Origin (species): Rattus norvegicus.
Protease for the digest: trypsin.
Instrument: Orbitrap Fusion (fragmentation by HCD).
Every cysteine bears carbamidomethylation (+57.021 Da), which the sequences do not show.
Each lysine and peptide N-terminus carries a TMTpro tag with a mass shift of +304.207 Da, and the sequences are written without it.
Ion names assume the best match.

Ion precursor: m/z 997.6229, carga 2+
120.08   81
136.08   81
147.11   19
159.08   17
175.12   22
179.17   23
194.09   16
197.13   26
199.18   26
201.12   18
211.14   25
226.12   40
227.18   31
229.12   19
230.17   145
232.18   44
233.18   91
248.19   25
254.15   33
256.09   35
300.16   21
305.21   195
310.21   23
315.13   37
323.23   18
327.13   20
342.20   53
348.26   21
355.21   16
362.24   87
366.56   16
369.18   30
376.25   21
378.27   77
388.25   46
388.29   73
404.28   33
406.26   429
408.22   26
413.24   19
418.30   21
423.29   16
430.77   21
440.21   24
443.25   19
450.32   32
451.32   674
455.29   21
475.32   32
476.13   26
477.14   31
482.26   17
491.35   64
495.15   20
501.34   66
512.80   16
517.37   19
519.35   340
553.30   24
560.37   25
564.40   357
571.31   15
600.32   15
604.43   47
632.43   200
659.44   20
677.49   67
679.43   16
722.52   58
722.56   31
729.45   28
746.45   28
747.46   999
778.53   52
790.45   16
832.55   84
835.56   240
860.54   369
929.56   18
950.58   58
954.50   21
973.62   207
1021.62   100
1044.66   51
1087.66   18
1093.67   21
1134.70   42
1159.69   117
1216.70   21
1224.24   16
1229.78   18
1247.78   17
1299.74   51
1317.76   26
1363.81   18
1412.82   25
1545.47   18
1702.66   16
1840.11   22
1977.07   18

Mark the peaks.
159.08 int(GT) | 199.18 int(LL-CO) | 201.12 int(LD-CO) | 227.18 int(LL) | 229.12 int(LD) | 300.16 int(LAD) | 305.21 whole tag | 342.20 int(LLD) | 378.27 a1 | 406.26 b1 | 413.24 int(DILA) | 451.32 y1 | 455.29 int(LLDI) | 491.35 a2 | 501.34 b2-H2O | 519.35 b2 | 564.40 y2 | 604.43 a3 | 632.43 b3 | 677.49 y3 | 729.45 b4-H2O | 747.46 b4 | 778.53 y4 | 832.55 a5 | 835.56 y5 | 860.54 b5 | 950.58 y6 | 973.62 b6 | 1021.62 y7 | 1044.66 b7 | 1134.70 y8 | 1159.69 b8 | 1216.70 b9 | 1229.78 y9-H2O | 1247.78 y9 | 1299.74 b10-H2O | 1317.76 b10 | 1412.82 b11-H2O

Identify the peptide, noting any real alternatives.
1. TLLDILADGTILK (confident)

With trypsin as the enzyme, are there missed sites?
None were missed.

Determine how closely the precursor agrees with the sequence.
Error in ppm: -0.4 (calculated m/z 997.6233).

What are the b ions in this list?
b1, b2, b3, b4, b5, b6, b7, b8, b9 and b10.